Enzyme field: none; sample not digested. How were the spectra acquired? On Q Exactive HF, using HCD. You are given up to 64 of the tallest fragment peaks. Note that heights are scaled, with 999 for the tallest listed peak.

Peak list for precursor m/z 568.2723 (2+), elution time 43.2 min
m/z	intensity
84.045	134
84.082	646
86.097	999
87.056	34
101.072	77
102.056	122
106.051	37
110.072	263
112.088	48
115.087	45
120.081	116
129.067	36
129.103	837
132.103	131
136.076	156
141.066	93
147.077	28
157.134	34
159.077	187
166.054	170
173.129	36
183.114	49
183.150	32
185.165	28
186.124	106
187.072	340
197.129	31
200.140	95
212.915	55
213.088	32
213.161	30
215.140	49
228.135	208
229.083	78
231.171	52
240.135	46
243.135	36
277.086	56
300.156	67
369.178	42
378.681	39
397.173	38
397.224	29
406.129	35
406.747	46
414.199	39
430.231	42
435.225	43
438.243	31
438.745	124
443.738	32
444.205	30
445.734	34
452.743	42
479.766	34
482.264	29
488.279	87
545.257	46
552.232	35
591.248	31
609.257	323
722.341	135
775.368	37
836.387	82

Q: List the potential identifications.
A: GELNLGKEEM(+15.99)
Match confidence: firm, 99%

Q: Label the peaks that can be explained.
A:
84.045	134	imm E-H2O
84.082	646	imm K-NH3
86.097	999	imm L/I
87.056	34	imm N
101.072	77	n/a
102.056	122	imm E
106.051	37	n/a
110.072	263	n/a
112.088	48	n/a
115.087	45	n/a
120.081	116	n/a
129.067	36	n/a
129.103	837	n/a
132.103	131	n/a
136.076	156	n/a
141.066	93	n/a
147.077	28	n/a
157.134	34	n/a
159.077	187	a2
166.054	170	y1
173.129	36	n/a
183.114	49	n/a
183.150	32	n/a
185.165	28	n/a
186.124	106	n/a
187.072	340	b2
197.129	31	n/a
200.140	95	n/a
212.915	55	n/a
213.088	32	n/a
213.161	30	n/a
215.140	49	n/a
228.135	208	n/a
229.083	78	n/a
231.171	52	n/a
240.135	46	n/a
243.135	36	n/a
277.086	56	y2-H2O
300.156	67	b3
369.178	42	n/a
378.681	39	n/a
397.173	38	b4-NH3
397.224	29	n/a
406.129	35	y3-H2O
406.747	46	n/a
414.199	39	b4
430.231	42	n/a
435.225	43	n/a
438.243	31	n/a
438.745	124	n/a
443.738	32	n/a
444.205	30	n/a
445.734	34	n/a
452.743	42	n/a
479.766	34	n/a
482.264	29	n/a
488.279	87	n/a
545.257	46	y5-CH4SO
552.232	35	y4
591.248	31	y5-H2O
609.257	323	y5
722.341	135	y6
775.368	37	n/a
836.387	82	y7

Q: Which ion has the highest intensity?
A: It is imm L/I at m/z 86.097: the immonium ion of leucine or isoleucine.